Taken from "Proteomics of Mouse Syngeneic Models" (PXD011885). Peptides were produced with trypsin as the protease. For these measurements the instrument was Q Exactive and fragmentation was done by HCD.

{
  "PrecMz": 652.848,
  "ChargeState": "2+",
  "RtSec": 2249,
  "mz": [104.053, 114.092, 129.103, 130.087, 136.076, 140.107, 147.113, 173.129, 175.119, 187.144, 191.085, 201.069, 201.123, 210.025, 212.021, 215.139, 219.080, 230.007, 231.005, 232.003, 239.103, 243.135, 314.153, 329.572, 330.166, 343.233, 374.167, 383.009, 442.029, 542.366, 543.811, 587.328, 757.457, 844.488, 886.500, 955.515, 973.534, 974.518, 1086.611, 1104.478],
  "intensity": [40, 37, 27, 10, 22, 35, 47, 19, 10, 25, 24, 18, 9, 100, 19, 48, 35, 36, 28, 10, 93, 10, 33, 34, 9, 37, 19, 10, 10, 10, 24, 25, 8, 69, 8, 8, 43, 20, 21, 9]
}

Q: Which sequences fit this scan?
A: MSLESSQAKPVK (very high, 99%)

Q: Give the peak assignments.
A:
mz,ion
147.113,y1
343.233,y3
542.366,y5
757.457,y7
844.488,y8
973.534,y9
1086.611,y10
543.811,y10 2+
587.328,y11 2+
219.080,b2
129.103,y1-H2O
130.087,y1-NH3
955.515,y9-H2O
201.069,b2-H2O
314.153,b3-H2O
191.085,a2
173.129,int SL-CO
201.123,int SL
215.139,int LE-CO
243.135,int LE
330.166,int SLE
374.167,int SSQA
104.053,imm M